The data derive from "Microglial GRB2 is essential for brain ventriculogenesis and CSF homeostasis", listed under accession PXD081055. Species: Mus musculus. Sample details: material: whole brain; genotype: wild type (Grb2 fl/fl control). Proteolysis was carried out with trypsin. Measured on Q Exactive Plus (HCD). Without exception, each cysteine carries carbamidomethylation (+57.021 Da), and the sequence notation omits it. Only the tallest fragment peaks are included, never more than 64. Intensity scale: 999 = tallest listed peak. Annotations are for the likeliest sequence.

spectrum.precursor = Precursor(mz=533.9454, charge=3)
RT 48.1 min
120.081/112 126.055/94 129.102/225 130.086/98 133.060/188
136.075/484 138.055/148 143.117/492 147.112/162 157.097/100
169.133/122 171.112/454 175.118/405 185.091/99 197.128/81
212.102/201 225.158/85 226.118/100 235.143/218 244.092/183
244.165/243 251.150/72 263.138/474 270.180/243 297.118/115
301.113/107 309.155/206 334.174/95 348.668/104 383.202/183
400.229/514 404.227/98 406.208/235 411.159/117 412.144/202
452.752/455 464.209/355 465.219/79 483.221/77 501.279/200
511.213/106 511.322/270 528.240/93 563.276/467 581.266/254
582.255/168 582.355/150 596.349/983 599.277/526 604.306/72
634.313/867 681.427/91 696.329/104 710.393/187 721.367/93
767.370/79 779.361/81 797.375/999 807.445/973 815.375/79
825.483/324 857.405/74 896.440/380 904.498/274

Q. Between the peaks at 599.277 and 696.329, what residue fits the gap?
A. The gap is 97.052, which matches proline (P), residue mass 97.053.

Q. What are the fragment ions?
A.
175.118,y1 +R
400.229,y3 +PQ
596.349,y5 +PV
710.393,y6 +N
807.445,y7 +P
404.227,y7++
904.498,y8 +P
452.752,y8++
501.279,y9++ +P
528.240,b5
599.277,b6 +A
696.329,b7 +P
383.202,y3-NH3
297.118,b3-NH3
411.159,b4-H2O
412.144,b4-NH3
511.213,b5-NH3
581.266,b6-H2O
582.255,b6-NH3
301.113,int(GQD)
309.155,int(PPN)
406.208,int(PPPN)

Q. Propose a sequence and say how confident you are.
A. QGQDVAPPPNPVPQR
How sure: almost certain

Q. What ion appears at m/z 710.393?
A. m/z 710.393: y6, the last 6 residues (NPVPQR), charge 1+.

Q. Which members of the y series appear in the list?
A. y1, y3, y5, y6, y7, y8 and y9.

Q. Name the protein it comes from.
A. Microtubule-associated protein RP/EB family member 3 (Mapre3, D3Z6G3), residues 131 to 145.